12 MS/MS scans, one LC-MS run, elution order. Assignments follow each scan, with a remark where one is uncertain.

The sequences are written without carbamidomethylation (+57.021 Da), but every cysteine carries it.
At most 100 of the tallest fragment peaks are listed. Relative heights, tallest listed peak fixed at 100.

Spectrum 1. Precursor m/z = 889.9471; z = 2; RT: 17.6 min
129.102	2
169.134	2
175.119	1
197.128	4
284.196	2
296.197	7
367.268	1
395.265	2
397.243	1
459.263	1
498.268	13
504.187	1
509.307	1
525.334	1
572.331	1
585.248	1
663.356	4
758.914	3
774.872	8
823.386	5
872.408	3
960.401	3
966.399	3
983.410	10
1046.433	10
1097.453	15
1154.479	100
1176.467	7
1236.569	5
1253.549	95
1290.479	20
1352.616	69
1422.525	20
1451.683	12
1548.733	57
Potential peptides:
* KTPVVVGNCCGFAVNR isolated at M+1 | high
Calculated mass: 1776.8763 Da
Residues whose order the peaks leave open: K1-T2, G11-F12, A13-N15
Peak assignments:
mz,ion
175.119,y1
459.263,y4
663.356,y6
823.386,y7
983.410,y8
1097.453,y9
1154.479,y10
1253.549,y11
1352.616,y12
1451.683,y13
1548.733,y14
774.872,y14^2
525.334,b5
966.399,y8-17
169.134,PV-28 internal
197.128,PV internal
296.197,PVV internal
395.265,PVVV internal
397.243,TPVV internal

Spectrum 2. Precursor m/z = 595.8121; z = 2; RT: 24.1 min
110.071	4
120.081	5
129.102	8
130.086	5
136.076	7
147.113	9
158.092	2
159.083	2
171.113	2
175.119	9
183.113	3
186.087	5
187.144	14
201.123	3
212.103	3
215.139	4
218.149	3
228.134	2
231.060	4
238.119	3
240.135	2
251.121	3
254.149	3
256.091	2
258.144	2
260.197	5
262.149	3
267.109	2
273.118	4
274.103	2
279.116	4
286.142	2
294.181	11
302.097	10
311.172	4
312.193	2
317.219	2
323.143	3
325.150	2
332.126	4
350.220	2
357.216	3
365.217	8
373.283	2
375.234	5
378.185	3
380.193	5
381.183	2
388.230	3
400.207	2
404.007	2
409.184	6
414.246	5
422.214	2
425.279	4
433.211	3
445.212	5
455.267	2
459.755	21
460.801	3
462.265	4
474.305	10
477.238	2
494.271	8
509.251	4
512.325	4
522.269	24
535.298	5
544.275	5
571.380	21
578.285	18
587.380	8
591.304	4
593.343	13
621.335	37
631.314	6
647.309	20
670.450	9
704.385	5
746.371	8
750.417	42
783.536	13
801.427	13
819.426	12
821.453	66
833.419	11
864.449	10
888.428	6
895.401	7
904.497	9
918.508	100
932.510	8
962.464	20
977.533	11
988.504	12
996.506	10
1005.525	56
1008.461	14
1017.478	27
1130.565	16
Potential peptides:
* ANSPAM[Dioxidation]LVLSR | fairly high
Calculated mass: 1189.6125 Da
Residues whose order the peaks leave open: A1-N2
Peak assignments:
mz,ion
175.119,y1
262.149,y2
375.234,y3
474.305,y4
587.380,y5
750.417,y6
821.453,y7
918.508,y8
459.755,y8^2
1005.525,y9
186.087,b2
273.118,b3
988.504,y9-17
494.271,y9-18^2
256.091,b3-17
158.092,a2
332.126,PAM[Dioxidation] internal
445.212,PAM[Dioxidation]L internal
544.275,PAM[Dioxidation]LV internal

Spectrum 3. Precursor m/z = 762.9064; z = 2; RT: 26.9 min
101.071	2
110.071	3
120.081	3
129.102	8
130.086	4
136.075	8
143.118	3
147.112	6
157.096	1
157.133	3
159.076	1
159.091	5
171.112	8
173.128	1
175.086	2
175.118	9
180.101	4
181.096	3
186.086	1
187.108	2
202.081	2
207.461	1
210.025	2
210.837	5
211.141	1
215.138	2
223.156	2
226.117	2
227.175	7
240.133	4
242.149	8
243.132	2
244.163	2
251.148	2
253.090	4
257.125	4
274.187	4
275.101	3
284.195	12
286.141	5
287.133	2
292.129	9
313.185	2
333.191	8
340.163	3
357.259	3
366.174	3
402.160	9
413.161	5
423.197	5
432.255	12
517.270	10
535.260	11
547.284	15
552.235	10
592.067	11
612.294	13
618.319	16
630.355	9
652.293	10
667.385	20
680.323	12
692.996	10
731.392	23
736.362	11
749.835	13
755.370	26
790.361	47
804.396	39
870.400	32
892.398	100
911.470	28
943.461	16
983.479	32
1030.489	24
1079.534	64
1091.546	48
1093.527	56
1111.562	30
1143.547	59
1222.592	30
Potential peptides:
* VAIQQLDHADVWK isolated at M+2 | high
Calculated mass: 1521.7940 Da
Residues whose order the peaks leave open: V1-A2
Peak assignments:
mz,ion
147.112,y1
333.191,y2
432.255,y3
547.284,y4
618.319,y5
755.370,y6
870.400,y7
983.479,y8
1111.562,y9
171.112,b2
284.195,b3
1091.546,b10
129.102,y1-18
130.086,y1-17
1093.527,y9-18
1222.592,y10-17
680.323,b12-17^2
143.118,a2
286.141,ADV internal
313.185,AIQ internal
366.174,LDH internal
423.197,HADV internal
101.071,imm Q
110.071,imm H
159.091,imm W

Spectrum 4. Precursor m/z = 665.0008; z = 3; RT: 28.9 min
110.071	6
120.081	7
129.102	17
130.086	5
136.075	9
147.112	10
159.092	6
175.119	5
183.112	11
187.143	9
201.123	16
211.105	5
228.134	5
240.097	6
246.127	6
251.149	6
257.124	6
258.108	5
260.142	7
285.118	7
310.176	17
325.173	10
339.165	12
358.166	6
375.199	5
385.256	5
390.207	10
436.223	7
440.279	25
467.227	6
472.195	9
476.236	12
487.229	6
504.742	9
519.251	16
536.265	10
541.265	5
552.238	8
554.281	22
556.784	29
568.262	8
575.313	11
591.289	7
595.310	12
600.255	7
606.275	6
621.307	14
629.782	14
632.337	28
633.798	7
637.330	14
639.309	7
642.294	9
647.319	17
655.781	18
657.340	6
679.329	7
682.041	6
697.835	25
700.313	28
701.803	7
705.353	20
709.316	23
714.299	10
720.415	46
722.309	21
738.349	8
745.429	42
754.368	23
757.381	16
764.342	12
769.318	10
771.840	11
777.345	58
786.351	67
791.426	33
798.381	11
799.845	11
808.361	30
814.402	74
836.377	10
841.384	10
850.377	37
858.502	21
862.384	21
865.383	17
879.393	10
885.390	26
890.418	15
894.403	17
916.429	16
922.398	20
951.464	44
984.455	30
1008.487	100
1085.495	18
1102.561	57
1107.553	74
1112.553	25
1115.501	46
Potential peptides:
* EVQQLTWVGHGGYGAVYK isolated at M+1 | fairly high
Calculated mass: 1990.9901 Da
Residues whose order the peaks leave open: E1-T6, G12-V16
Peak assignments:
mz,ion
147.112,y1
310.176,y2
757.381,y7
814.402,y8
951.464,y9
476.236,y9^2
1008.487,y10
504.742,y10^2
1107.553,y11
554.281,y11^2
647.319,y12^2
129.102,y1-18
130.086,y1-17
211.105,b2-18
339.165,b3-18
467.227,b4-18
201.123,a2
228.134,GAV internal
110.071,imm H
136.075,imm Y
159.092,imm W

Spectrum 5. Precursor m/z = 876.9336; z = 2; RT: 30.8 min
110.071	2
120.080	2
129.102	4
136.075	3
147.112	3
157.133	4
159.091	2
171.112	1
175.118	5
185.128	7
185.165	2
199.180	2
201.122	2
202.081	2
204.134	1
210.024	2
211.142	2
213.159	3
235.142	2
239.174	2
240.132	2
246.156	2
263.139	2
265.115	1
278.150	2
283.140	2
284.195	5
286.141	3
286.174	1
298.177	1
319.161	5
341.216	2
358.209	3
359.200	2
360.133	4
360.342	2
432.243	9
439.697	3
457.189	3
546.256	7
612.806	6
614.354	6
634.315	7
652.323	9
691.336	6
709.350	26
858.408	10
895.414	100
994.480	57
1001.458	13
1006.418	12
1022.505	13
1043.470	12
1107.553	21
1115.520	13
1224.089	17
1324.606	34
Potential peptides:
* ALVGSGCIVGEGGYLGDK isolated at M+1 | high
Calculated mass: 1750.8560 Da
Residues whose order the peaks leave open: A1-L2, G6-C7, G10-E11, G13-Y14, G16-D17
Peak assignments:
mz,ion
147.112,y1
319.161,y3
432.243,y4
652.323,y6
709.350,y7
895.414,y9
994.480,y10
1107.553,y11
1324.606,y13
185.128,b2
284.195,b3
341.216,b4
129.102,y1-18
691.336,y7-18
439.697,y9-17^2
157.133,a2
171.112,LG internal
185.165,LV-28 internal
202.081,GSG internal
213.159,LV internal
286.141,VGE internal
136.075,imm Y

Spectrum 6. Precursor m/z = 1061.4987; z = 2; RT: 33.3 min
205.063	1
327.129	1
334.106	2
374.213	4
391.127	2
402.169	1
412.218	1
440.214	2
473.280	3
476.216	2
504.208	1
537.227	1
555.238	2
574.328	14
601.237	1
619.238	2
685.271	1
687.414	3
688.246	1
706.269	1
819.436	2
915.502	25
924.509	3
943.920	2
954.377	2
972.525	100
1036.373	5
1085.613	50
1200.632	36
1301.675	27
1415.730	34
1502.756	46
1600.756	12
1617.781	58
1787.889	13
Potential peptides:
* M[Oxidation]GEGLDSNTDIGPMITVQAR isolated at M+1 | high
Calculated mass: 2119.9878 Da
Residues whose order the peaks leave open: M1-G2, P13-M14, Q18-R20
Peak assignments:
mz,ion
374.213,y3
473.280,y4
574.328,y5
687.414,y6
915.502,y8
972.525,y9
1085.613,y10
1200.632,y11
1301.675,y12
1415.730,y13
1502.756,y14
1617.781,y15
1787.889,y17
205.063,b2
334.106,b3
391.127,b4
504.208,b5
619.238,b6
706.269,b7
1036.373,b10
1600.756,y15-17
327.129,b4-64
440.214,b5-64
555.238,b6-64
476.216,a5

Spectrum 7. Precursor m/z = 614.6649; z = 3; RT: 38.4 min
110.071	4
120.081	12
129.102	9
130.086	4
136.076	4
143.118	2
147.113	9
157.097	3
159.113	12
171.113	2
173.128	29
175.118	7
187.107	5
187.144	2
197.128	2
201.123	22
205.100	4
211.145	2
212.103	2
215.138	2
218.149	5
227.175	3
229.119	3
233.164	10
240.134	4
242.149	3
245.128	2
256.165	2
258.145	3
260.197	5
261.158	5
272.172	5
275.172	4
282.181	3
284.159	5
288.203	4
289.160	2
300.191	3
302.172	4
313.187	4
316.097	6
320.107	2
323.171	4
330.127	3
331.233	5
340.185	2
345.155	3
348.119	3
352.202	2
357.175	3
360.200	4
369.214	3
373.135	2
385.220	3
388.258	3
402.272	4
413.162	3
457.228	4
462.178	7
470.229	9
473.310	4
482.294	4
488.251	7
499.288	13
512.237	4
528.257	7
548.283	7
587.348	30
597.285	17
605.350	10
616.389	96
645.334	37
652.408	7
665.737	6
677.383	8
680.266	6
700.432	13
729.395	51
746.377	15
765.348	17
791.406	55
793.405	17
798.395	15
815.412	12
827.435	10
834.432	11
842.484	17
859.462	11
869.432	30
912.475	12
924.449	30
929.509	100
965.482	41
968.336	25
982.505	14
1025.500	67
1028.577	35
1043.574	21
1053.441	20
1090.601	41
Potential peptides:
* KIDSPAGEALLTPFEPR isolated at M+1 | high
Calculated mass: 1839.9731 Da
Residues whose order the peaks leave open: K1-E8, F14-E15
Peak assignments:
mz,ion
175.118,y1
272.172,y2
548.283,y4
645.334,y5
323.171,y5^2
746.377,y6
859.462,y7
1043.574,y9
798.395,b8
869.432,b9
982.505,b10
791.406,y15-18^2
340.185,b3-17
965.482,b10-17
120.081,imm F

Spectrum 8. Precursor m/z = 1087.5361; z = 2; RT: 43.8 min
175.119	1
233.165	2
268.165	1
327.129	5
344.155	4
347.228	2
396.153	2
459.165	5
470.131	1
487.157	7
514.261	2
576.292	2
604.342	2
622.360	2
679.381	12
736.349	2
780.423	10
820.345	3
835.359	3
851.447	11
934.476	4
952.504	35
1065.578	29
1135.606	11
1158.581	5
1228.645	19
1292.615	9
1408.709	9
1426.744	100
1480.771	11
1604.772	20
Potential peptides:
* FLPDNCPTYLTATGFQSLK isolated at M+1 | high
Calculated mass: 2172.0561 Da
Residues whose order the peaks leave open: F1-C6, P7-T8, F15-Q16, S17-K19
Peak assignments:
mz,ion
347.228,y3
622.360,y5
679.381,y6
780.423,y7
851.447,y8
952.504,y9
1065.578,y10
1228.645,y11
1426.744,y13
604.342,y5-18
934.476,y9-18
233.165,a2
327.129,PDN internal
487.157,PDNC internal

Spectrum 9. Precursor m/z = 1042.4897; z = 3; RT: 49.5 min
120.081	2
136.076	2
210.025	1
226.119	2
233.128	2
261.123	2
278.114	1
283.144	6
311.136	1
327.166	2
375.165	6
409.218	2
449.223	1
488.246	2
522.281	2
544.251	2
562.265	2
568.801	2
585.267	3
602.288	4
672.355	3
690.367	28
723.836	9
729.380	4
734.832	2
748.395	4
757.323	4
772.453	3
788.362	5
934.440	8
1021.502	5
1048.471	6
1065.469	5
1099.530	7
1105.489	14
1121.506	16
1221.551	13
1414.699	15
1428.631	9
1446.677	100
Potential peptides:
* FYPYNINWNYGMLPQTWEDPAHTHK isolated at M+3 | medium
Peak assignments:
mz,ion
522.281,y4
690.367,y6
934.440,y8
1221.551,y10
1446.677,y12
723.836,y12^2
311.136,b2
672.355,y6-18
788.362,y7-17
602.288,y10-18^2
283.144,a2
226.119,PQ internal
233.128,YP-28 internal
261.123,YP internal
278.114,YN internal
327.166,PQT internal
375.165,PYN internal
488.246,PYNI internal
120.081,imm F
136.076,imm Y

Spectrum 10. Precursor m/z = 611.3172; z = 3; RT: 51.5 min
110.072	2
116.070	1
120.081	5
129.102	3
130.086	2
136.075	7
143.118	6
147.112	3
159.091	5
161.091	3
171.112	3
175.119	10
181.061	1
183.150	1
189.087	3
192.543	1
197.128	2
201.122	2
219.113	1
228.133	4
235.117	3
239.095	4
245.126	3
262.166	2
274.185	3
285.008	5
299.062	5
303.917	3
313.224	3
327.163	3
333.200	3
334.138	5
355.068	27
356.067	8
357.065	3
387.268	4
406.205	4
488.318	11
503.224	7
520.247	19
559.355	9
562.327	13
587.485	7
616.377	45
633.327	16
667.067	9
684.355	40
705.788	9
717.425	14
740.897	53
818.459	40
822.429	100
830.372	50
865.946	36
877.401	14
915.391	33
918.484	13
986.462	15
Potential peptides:
* TSYLEDIAVTTGATLVR and a sodium ion in place of a proton (+21.982 Da), position not fixed by the fragments | fairly high
Peak assignments:
mz,ion
175.119,y1
274.185,y2
387.268,y3
488.318,y4
559.355,y5
616.377,y6
717.425,y7
818.459,y8
684.355,y13^2
740.897,y14^2
822.429,y15^2
865.946,y16^2
189.087,b2
915.391,b8
334.138,b3-18
161.091,a2
143.118,AV-28 internal
171.112,AV internal
201.122,VT internal
136.075,imm Y

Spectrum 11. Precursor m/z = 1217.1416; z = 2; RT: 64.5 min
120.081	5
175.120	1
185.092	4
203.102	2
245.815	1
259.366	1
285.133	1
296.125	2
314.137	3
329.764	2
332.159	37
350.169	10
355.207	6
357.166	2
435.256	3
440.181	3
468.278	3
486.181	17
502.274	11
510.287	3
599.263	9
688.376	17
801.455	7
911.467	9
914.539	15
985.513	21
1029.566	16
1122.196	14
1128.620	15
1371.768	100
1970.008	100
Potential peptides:
* TTFLPSEGDIGSVVDLLSVFHAK isolated at M+1 | high
Calculated mass: 2431.2635 Da
Residues whose order the peaks leave open: P5-V14, S18-V19, H21-K23
Peak assignments:
mz,ion
355.207,y3
502.274,y4
688.376,y6
801.455,y7
914.539,y8
1029.566,y9
1970.008,y19
985.513,y19^2
203.102,b2
350.169,b3
185.092,b2-18
332.159,b3-18
285.133,FH internal
486.181,PSEGD internal
599.263,PSEGDI internal
120.081,imm F

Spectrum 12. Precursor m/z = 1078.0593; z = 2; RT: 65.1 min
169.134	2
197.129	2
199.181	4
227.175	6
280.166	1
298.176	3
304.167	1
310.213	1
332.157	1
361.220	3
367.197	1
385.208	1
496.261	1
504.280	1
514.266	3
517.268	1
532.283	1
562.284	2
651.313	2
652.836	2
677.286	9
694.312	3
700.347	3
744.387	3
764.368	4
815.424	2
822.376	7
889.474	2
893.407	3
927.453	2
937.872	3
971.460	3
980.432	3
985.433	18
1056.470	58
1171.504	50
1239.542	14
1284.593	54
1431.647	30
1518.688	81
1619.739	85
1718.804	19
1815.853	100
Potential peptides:
* LLLPVTSFLDAYQW[Dioxidation]DVSR | fairly high
Calculated mass: 2154.0997 Da
Residues whose order the peaks leave open: W14-D15, V16-R18
Peak assignments:
mz,ion
361.220,y3
694.312,y5
822.376,y6
985.433,y7
1056.470,y8
1171.504,y9
1284.593,y10
1431.647,y11
1518.688,y12
1619.739,y13
1718.804,y14
1815.853,y15
227.175,b2
677.286,y5-17
199.181,a2
169.134,PV-28 internal
197.129,PV internal
280.166,PVT-18 internal
298.176,PVT internal
310.213,LPV internal
385.208,PVTS internal

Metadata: The biological source of the sample is Polytomella sp. SAG 198.80. Sample details: strain: SAG 198.80; material: cells; medium: HBP medium with butyrate (1 gC/L); time: exponential growth phase. Cleaved with trypsin. Data acquired on Q Exactive HF.